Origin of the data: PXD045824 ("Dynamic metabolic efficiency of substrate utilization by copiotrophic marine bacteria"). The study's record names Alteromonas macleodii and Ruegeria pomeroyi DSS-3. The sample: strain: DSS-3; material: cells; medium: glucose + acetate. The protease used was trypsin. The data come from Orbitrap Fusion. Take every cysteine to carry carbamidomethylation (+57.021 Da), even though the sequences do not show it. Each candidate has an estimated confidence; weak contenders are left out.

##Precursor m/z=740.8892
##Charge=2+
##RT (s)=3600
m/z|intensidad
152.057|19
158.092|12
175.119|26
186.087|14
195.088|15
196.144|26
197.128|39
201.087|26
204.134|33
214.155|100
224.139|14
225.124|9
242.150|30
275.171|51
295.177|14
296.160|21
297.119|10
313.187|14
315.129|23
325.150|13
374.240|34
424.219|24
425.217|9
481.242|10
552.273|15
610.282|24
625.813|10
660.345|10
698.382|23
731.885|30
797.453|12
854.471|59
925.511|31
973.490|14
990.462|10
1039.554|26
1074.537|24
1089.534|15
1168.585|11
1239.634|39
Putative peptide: VIGHTDEGGVILDR
Confidence: 60%
Explained peaks: y1 = 175.119 | y9 = 973.490 | y10 = 1074.537 | y1-NH3 = 158.092 | y12-H2O^2 = 625.813 | prec-H2O^2 = 731.885